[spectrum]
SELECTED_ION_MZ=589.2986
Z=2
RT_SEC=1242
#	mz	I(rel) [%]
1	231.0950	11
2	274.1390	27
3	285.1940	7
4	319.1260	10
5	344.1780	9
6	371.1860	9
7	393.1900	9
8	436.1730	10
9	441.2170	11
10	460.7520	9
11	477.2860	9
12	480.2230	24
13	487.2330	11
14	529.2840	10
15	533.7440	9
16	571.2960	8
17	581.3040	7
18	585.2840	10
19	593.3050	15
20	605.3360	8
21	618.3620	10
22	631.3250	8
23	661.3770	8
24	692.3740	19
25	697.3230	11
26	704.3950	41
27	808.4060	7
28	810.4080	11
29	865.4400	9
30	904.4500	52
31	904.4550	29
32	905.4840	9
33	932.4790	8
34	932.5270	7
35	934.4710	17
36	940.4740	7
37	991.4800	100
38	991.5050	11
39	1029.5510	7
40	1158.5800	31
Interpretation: SVSPDVISSMR 99%
Error: +1.5 ppm
Share of listed intensity explained: 40%
Cleavages seen: 7 of 10
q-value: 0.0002
Precursor neutral mass: 1176.583 Da
Ion assignments: 274.1390 (b3+); 371.1860 (b4+); 393.1900 (y3+); 480.2230 (y4+); 487.2330 (y9-H2O++); 585.2840 (b6+); 593.3050 (y5+); 692.3740 (y6+); 904.4550 (y8+); 991.4800 (y9+)

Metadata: This sample is of Nicotiana benthamiana origin. Recorded for this sample: material: leaf; treatment: TurboID-EYFP-p14 (bait); extract: streptavidin enrichment of biotinylated proteins; dose: 200 µM biotin; time: 40 h post-infiltration plus 6 h biotin; method: timsTOF Pro 2, DDA. Digestion of the proteins employed trypsin.